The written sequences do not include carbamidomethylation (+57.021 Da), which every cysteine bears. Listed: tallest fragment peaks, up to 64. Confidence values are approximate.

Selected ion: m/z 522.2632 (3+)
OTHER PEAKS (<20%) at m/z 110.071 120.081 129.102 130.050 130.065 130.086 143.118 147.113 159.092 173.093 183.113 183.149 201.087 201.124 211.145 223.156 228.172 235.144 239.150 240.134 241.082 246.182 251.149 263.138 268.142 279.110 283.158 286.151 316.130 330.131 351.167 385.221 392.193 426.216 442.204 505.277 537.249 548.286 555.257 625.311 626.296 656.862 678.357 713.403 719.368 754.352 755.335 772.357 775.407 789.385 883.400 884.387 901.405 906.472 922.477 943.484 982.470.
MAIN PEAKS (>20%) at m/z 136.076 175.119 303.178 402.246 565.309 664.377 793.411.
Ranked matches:
1) QKWEAEEVYVQR | near certain, 99%
Mods: none | Formula: C70H105N19O22 | Monoisotopic mass: 1563.7682 Da | Intensity explained: 69% | From protein: Zinc-alpha-2-glycoprotein (AZGP1, A0A3Q2I8Y6) | Protein positions: 191-202 | Measured neutral mass: 1563.768 Da
Peaks accounted for:
175.119	y1
303.178	y2
402.246	y3
565.309	y4
283.158	y4²⁺
664.377	y5
772.357	b6
901.405	b7
286.151	y2-NH3
385.221	y3-NH3
548.286	y4-NH3
775.407	y6-H2O
239.150	b2-H2O
240.134	b2-NH3
120.081	b2-H2O²⁺
426.216	b3-NH3
555.257	b4-NH3
625.311	b5-H2O
626.296	b5-NH3
754.352	b6-H2O
755.335	b6-NH3
883.400	b7-H2O
884.387	b7-NH3
442.204	b7-H2O²⁺
982.470	b8-H2O
173.093	int. EA-CO
201.087	int. EA
235.144	int. VY-CO
263.138	int. VY
316.130	int. WE
330.131	int. EAE
136.076	Imm-Y
159.092	Imm-W

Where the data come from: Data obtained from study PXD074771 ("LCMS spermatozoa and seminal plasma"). Sample organism: Equus caballus. Sample conditions: material: seminal plasma. The peptides come from proteins digested with trypsin. MS/MS on Q Exactive HF, fragmentation by HCD.